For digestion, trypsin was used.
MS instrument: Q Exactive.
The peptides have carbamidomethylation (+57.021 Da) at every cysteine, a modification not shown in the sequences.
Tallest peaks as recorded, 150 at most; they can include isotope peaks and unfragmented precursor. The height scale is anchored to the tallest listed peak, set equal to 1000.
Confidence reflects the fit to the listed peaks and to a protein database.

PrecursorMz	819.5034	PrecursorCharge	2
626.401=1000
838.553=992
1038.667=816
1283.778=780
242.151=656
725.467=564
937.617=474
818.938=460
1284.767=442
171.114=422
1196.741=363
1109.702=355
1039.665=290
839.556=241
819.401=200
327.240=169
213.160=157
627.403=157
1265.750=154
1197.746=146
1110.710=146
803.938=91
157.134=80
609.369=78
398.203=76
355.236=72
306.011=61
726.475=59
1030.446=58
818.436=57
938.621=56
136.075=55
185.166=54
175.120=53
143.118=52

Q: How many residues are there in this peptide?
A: The peptide has 16 residues.

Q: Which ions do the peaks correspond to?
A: 143.118 is a2, 171.114 is b2, 175.120 is y1, 185.166 is int(VL-CO), 213.160 is int(VL), 242.151 is b3, 327.240 is a4, 355.236 is b4, 609.369 is y5-NH3, 626.401 is y5, 627.403 is y5 M+1, 725.467 is y6, 726.475 is y6 M+1, 838.553 is y7, 839.556 is y7 M+1, 937.617 is y8, 938.621 is y8 M+1, 1038.667 is y9, 1039.665 is y9 M+1, 1109.702 is y10, 1110.710 is y10 M+1, 1196.741 is y11, 1197.746 is y11 M+1, 1265.750 is y12-H2O, 1283.778 is y12

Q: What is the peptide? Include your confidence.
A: VAAISSATVLVPQIIR
How sure: near certain, 99%

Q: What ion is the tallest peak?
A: The ion y5 accounts for m/z 626.401: the last 5 residues (PQIIR), charge 1+.

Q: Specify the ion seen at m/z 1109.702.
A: Peak at m/z 1109.702, assigned y10: the last 10 residues (ATVLVPQIIR), charge 1+.

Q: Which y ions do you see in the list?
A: y1, y5, y6, y7, y8, y9, y10, y11 and y12.

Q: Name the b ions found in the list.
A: b2, b3 and b4.